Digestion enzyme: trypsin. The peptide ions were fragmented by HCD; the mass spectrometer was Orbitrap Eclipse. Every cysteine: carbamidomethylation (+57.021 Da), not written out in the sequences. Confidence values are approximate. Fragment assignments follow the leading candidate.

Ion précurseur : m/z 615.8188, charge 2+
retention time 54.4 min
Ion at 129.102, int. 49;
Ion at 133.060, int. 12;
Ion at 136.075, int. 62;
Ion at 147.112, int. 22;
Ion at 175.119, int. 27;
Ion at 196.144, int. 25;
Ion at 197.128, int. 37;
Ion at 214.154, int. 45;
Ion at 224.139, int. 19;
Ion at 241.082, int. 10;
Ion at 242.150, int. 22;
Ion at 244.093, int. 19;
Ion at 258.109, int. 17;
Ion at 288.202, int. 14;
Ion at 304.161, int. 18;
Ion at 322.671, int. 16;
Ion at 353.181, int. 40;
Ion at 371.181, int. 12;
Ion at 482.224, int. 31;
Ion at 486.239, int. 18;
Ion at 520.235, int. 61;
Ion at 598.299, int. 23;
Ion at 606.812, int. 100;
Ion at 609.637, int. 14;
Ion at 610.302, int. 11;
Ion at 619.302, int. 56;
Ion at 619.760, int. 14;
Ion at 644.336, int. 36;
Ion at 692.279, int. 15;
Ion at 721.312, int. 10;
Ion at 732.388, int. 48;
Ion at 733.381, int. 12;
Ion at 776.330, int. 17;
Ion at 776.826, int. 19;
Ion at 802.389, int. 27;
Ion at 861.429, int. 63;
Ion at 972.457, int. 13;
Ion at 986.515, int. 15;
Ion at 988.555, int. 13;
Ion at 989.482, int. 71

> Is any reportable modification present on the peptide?
None to report.

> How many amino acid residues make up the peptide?
A total of 10 residues.

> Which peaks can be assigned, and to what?
y1 at 175.119, y2 at 304.161, y4 at 520.235, y5 at 619.302, y6 at 732.388, y7 at 861.429, y8 at 989.482, b2 at 242.150, y8-NH3 at 972.457, y8-H2O++ at 486.239, b2-H2O at 224.139, b3-NH3 at 353.181, b4-NH3 at 482.224, a2 at 214.154, precursor-H2O++ at 606.812, int. QE at 258.109

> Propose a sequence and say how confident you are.
QLQELVSEER
Probability correct: 0.99
Runners-up: n/a